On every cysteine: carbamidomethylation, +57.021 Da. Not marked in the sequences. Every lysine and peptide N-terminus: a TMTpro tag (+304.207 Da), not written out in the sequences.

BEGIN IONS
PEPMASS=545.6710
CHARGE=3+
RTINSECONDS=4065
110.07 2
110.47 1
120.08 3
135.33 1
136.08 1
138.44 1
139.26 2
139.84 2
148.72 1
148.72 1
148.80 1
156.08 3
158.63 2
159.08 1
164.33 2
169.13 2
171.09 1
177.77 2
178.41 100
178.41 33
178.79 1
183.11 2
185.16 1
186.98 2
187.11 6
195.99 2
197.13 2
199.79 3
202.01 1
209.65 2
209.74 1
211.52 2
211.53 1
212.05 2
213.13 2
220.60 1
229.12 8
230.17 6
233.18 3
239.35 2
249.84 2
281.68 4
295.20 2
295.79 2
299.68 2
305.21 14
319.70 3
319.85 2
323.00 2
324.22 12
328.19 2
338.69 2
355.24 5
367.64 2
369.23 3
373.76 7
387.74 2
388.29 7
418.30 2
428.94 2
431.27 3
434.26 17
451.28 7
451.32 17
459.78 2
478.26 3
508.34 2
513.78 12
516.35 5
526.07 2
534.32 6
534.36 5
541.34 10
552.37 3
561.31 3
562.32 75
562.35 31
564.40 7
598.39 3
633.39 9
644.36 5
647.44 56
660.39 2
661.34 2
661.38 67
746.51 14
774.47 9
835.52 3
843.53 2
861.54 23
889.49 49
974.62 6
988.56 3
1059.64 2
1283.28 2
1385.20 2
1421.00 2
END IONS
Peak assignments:
451.32,y1+
534.36,y2+
647.44,y3+
324.22,y3++
746.51,y4+
373.76,y4++
861.54,y5+
431.27,y5++
974.62,y6+
434.26,b1+
562.32,b2+
661.38,b3+
774.47,b4+
889.49,b5+
988.56,b6+
516.35,y2-H2O+
843.53,y5-H2O+
644.36,b3-NH3+
534.32,a2+
633.39,a3+
169.13,LT(-18.01)-CO internal
197.13,LT(-18.01) internal
229.12,LD internal
328.19,VLD internal
305.21,tag ion
First choice: EQVLDVLT(-18.01)K
How sure: strong, 90%
Lower-ranked matches: none in contention
Mods: dehydration on T8; Calculated mass: 1633.9900 Da; Intensity explained: 55%; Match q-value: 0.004; Protein match: NAD-capped RNA hydrolase NUDT12 (NUDT12, Q9BQG2); Organism: Homo sapiens; Neutral mass: 1633.991 Da; Order taken from the database: none

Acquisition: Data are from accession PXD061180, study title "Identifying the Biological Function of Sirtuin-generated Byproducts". The origin of the sample is Homo sapiens. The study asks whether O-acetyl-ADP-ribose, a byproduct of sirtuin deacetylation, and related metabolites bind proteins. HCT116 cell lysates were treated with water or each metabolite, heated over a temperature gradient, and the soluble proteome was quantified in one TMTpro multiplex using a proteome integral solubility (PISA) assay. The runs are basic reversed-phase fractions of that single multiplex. Sample conditions: strain: HCT116; material: cell lysate; extract: soluble fraction after 48-58 °C heat gradient; multiplexed treatments: water control, O-acetyl-ADP-ribose, ADP-ribose, nicotinamide, NAD, AMP (1 mM each). enzyme=trypsin. The peptide ions were fragmented by HCD; the mass spectrometer was Orbitrap Fusion Lumos.